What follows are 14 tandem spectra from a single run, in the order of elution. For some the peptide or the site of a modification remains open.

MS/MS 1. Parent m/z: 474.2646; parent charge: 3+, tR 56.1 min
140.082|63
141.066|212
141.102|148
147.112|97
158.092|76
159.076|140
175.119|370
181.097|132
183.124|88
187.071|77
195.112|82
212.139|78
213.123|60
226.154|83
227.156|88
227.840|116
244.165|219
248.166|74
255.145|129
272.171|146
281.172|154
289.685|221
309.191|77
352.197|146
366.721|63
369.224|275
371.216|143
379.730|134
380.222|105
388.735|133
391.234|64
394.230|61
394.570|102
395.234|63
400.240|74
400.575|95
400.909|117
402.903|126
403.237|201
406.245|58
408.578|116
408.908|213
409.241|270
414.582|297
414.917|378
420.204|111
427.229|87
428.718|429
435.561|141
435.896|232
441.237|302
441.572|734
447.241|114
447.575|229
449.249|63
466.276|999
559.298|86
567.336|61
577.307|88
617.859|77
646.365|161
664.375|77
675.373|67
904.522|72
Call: not identified

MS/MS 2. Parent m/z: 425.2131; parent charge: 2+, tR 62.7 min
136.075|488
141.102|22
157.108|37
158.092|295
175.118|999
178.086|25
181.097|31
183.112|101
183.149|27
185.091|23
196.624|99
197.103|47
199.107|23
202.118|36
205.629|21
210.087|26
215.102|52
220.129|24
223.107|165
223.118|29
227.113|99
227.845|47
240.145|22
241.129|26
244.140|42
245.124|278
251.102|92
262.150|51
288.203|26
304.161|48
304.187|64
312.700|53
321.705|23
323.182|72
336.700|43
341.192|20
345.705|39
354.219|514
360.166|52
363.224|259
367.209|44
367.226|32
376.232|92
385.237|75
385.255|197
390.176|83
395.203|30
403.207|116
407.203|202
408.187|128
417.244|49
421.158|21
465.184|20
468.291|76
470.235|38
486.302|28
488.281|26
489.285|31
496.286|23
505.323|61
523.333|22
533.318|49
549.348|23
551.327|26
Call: no peptide assigned

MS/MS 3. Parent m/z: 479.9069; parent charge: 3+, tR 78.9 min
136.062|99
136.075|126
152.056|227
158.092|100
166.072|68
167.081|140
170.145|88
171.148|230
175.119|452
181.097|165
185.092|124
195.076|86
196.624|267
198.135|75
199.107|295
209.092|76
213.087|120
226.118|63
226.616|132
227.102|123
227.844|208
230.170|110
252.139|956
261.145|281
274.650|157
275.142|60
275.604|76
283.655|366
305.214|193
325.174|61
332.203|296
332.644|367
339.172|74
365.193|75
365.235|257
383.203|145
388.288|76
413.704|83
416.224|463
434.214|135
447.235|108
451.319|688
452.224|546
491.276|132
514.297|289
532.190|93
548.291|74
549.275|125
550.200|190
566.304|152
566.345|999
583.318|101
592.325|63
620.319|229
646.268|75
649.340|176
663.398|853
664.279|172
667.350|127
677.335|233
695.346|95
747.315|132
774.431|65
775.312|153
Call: no reliable match

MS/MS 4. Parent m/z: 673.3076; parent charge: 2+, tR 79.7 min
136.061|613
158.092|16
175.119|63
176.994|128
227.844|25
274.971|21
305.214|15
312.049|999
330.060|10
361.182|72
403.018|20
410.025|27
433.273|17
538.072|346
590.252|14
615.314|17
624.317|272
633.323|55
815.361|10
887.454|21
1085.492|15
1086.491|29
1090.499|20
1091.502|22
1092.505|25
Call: (+304.21)-QVGS(+79.97)GGDGER
Assignment confidence: probable, 85%
Ions assigned: y1-NH3 = 158.092, y1 = 175.119, tag ion = 305.214, y3 = 361.182, b1 = 433.273, y6 = 590.252, parent-H3PO4++ = 624.317, y9-H3PO4 = 815.361, b7-H3PO4 = 887.454

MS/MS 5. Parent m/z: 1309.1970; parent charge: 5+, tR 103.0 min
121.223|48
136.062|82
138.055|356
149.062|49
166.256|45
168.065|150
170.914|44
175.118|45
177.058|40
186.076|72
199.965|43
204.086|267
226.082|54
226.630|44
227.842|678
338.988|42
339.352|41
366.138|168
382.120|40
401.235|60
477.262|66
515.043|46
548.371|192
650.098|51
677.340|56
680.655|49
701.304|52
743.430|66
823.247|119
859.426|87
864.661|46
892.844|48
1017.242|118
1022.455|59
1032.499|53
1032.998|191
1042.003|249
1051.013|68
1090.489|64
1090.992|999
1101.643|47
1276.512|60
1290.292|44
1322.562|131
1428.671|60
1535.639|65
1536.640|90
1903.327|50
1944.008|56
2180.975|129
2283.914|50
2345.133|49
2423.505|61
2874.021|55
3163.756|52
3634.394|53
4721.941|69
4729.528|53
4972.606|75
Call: no confident match

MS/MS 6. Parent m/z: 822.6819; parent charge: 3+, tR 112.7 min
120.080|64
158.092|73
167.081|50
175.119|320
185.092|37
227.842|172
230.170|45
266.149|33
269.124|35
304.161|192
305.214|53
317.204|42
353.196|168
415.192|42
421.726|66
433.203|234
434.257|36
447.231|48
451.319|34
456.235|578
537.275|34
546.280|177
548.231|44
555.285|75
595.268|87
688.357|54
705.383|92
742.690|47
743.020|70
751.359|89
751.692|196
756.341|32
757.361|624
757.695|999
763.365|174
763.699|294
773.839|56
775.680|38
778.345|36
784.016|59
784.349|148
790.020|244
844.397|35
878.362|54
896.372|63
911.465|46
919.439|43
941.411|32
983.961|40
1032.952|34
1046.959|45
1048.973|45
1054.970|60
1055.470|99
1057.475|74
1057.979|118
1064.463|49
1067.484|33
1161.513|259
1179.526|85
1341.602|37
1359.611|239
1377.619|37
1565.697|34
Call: (+304.21)-ERDHS(+79.97)PT(+79.97)PSVFNSDEER
Assignment confidence: favoured, 65%
Competing matches: (+304.21)-ERDHS(+79.97)PTPS(+79.97)VFNSDEER [outside chance, 25%]; (+304.21)-ERDHS(+79.97)PTPSVFNS(+79.97)DEER [outside chance, 10%]
Localization is not certain.
Ions assigned (top candidate): imm. F = 120.080, y1-NH3 = 158.092, int(PS-H2O) = 167.081, y1 = 175.119, int(PS) = 185.092, y2 = 304.161, tag ion = 305.214, b3++ = 353.196, y3-H2O = 415.192, b4++ = 421.726, y3 = 433.203, b1 = 434.257, b5-H3PO4++ = 456.235, y4 = 548.231, b7-H3PO4++ = 595.268, b3-NH3 = 688.357, b3 = 705.383, parent-H3PO4+++ = 790.020, y7-H2O = 878.362, y7 = 896.372, b5-H3PO4 = 911.465, b15-H3PO4++ = 1032.952, y9-H2O = 1064.463, y10-H2O = 1161.513, y10 = 1179.526, y12-H3PO4 = 1359.611

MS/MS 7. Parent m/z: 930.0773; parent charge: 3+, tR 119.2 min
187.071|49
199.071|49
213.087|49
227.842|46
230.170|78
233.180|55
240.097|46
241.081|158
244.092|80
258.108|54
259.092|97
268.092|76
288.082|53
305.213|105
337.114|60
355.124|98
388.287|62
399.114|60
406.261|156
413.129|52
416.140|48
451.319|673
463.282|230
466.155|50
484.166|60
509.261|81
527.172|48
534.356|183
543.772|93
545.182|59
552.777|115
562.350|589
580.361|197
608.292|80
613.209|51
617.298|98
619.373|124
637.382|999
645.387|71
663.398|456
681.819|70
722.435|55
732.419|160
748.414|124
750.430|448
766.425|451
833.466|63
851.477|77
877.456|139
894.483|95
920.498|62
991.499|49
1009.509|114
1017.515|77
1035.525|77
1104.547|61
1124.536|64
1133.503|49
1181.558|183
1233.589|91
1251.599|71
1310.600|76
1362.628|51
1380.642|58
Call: (+304.21)-TGVTSTS(+79.97)DSEEEGDDQEGEK(+304.21)
Assignment confidence: probable, 90%
Competing matches: (+304.21)-TGVTSTSDS(+79.97)EEEGDDQEGEK(+304.21) [outside chance, 5%]
Localization is not certain.
Ions assigned (top candidate): int(EG) = 187.071, int(QE-H2O) = 240.097, int(EE-H2O) = 241.081, int(DQ) = 244.092, int(QE) = 258.108, int(EE) = 259.092, int(GDD) = 288.082, tag ion = 305.213, b1 = 406.261, int(GDDQ) = 416.140, y1 = 451.319, b2 = 463.282, a3 = 534.356, b3 = 562.350, y2 = 580.361, y3-H2O = 619.373, y3 = 637.382, b4-H2O = 645.387, b4 = 663.398, a5 = 722.435, b5-H2O = 732.419, y4-H2O = 748.414, b5 = 750.430, y4 = 766.425, b6-H2O = 833.466, b6 = 851.477, y5-NH3 = 877.456, y5 = 894.483, b7-H3PO4 = 920.498, y6-H2O = 991.499, y6 = 1009.509, b8-H3PO4 = 1035.525, y7 = 1124.536, b8 = 1133.503, y8 = 1181.558, b10-H3PO4 = 1251.599, y9 = 1310.600, b11-H3PO4 = 1380.642

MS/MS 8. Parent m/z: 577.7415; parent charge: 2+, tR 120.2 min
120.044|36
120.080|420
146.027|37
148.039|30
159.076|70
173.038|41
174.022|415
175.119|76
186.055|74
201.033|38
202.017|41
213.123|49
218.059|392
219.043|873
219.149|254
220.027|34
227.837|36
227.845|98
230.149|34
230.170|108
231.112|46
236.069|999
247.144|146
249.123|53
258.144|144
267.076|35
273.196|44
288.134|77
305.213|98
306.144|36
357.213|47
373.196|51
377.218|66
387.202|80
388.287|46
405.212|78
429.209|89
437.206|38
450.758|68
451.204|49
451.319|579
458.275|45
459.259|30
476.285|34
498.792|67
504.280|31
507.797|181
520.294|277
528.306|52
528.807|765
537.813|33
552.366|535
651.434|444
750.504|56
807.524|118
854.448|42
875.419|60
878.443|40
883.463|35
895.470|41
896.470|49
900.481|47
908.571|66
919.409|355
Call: none found

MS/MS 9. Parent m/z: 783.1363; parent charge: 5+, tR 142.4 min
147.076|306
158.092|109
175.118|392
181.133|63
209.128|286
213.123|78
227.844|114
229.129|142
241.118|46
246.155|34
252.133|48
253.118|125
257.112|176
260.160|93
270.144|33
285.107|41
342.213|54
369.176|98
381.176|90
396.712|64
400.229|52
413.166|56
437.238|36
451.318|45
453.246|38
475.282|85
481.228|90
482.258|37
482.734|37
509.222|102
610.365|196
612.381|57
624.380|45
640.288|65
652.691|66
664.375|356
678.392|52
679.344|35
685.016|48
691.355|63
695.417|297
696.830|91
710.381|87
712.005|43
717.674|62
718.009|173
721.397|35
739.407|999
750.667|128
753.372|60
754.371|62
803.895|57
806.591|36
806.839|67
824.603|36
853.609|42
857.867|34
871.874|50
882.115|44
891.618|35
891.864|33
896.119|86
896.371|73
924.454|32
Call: (+304.21)-TRDDGDEEGLLTHSEEELEHS(+79.97)QDTDADDGALQ
Assignment confidence: outside chance, 35%
Competing matches: (+304.21)-TRDDGDEEGLLTHS(+79.97)EEELEHSQDTDADDGALQ [outside chance, 30%]; (+304.21)-TRDDGDEEGLLTHSEEELEHSQDT(+79.97)DADDGALQ [outside chance, 20%]
Localization is not certain.
Ions assigned (top candidate): y1 = 147.076, y2 = 260.160, b4++ = 396.712, b6++ = 482.734, b9++ = 640.288, b10++ = 696.830, b11++ = 753.372, b12++ = 803.895

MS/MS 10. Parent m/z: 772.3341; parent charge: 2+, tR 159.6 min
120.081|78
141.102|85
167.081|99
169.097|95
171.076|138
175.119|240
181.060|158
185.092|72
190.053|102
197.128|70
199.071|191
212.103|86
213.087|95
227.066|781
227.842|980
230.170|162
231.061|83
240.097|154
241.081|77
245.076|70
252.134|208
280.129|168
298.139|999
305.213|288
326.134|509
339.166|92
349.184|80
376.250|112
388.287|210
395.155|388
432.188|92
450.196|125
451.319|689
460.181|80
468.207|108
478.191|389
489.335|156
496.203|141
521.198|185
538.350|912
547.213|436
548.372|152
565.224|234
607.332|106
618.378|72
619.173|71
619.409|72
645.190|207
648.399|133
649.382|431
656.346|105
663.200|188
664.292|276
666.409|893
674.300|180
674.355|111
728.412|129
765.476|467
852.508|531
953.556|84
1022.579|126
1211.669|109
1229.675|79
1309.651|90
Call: (+42.01)-S(+79.97)DVS(+79.97)TSVQSK(+304.21)
Assignment confidence: secure, 98%
Ions assigned: b2-H3PO4 = 227.066, tag ion = 305.213, b3-H3PO4 = 326.134, y1 = 451.319, y2 = 538.350, y3-H2O = 648.399, y3-NH3 = 649.382, y3 = 666.409, y4 = 765.476, y5 = 852.508, y6 = 953.556, y7-H3PO4 = 1022.579

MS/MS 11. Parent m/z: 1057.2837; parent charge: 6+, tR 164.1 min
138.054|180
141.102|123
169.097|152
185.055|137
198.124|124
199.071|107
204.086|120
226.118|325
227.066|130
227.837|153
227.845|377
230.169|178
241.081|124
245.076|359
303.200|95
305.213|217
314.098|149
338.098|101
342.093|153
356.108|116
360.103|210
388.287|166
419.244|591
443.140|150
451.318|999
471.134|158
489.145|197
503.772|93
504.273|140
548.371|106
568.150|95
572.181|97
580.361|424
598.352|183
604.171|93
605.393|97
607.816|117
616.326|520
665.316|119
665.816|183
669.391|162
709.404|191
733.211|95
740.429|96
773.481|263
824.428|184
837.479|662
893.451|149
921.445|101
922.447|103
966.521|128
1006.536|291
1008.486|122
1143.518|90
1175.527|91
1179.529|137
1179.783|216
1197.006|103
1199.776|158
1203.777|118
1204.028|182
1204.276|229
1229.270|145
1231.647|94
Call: none found

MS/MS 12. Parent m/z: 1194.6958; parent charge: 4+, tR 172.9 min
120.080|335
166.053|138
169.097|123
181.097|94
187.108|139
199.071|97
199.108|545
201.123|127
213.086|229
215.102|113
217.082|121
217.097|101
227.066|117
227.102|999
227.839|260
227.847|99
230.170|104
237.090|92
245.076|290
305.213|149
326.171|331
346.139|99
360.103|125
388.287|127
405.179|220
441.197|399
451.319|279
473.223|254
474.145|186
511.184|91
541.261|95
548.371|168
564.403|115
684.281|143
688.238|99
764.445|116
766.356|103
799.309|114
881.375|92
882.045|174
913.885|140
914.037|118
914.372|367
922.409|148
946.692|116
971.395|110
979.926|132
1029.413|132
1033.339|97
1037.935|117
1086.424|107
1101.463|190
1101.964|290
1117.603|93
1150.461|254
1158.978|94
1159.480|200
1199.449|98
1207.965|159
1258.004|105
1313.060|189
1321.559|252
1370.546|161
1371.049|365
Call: unidentified

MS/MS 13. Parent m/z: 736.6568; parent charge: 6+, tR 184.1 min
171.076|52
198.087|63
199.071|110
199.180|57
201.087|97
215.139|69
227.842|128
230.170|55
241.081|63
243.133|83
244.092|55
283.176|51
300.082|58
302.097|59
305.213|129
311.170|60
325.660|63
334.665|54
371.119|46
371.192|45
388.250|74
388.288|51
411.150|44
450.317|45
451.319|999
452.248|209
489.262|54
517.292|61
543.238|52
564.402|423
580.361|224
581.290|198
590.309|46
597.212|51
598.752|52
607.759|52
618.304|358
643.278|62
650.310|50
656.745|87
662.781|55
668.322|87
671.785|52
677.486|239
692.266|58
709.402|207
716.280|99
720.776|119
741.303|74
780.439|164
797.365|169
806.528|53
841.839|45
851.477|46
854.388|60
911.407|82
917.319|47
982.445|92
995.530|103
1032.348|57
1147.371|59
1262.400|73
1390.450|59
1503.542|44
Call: (+304.21)-M(+15.99)ESEGGADDS(+79.97)AEEGDLLDDDDNEDRGDDQLELIK(+304.21)
Assignment confidence: probable, 90%
Ions assigned: int(EGG) = 244.092, int(ADD) = 302.097, tag ion = 305.213, int(QLE) = 371.192, y1 = 451.319, b1 = 452.248, b2-CH4SO = 517.292, y2 = 564.402, b2 = 581.290, b3-H2O = 650.310, b3 = 668.322, y3 = 677.486, b4 = 797.365, y4 = 806.528, b5 = 854.388, b6 = 911.407, b7 = 982.445

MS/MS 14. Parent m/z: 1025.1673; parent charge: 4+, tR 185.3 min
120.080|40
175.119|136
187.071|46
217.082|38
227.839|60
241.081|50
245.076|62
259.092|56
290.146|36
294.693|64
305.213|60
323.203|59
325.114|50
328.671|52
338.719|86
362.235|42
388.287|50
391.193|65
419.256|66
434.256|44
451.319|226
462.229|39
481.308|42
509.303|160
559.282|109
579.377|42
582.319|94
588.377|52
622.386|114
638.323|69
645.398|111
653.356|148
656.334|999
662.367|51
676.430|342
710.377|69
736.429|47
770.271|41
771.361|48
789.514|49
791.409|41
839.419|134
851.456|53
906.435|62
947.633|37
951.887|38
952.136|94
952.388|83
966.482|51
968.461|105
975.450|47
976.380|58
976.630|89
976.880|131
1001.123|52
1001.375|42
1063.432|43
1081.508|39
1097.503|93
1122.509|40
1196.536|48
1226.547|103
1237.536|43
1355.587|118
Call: (+304.21)-EVEEDSEDEEM(+15.99)SEDEEDDS(+79.97)S(+79.97)GEEVVIPQK(+304.21)
Assignment confidence: outside chance, 30%
Competing matches: (+304.21)-EVEEDSEDEEM(+15.99)S(+79.97)EDEEDDS(+79.97)SGEEVVIPQK(+304.21) [outside chance, 30%]; (+304.21)-EVEEDSEDEEM(+15.99)S(+79.97)EDEEDDSS(+79.97)GEEVVIPQK(+304.21) [outside chance, 25%]
Localization is not certain.
Ions assigned (top candidate): tag ion = 305.213, y3++ = 338.719, b1 = 434.256, y1 = 451.319, y2 = 579.377, b3 = 662.367, y3 = 676.430, y4 = 789.514, b4 = 791.409, b5 = 906.435, b6-H2O = 975.450, b7 = 1122.509, b8 = 1237.536

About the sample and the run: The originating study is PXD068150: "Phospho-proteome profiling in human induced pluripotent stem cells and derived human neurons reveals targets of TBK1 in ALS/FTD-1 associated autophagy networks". The sample was prepared from Homo sapiens. Sample conditions: method: TMTpro 18-plex, Orbitrap HCD MS2. Enzymatic digestion was performed using trypsin. Peptide fragmentation: HCD.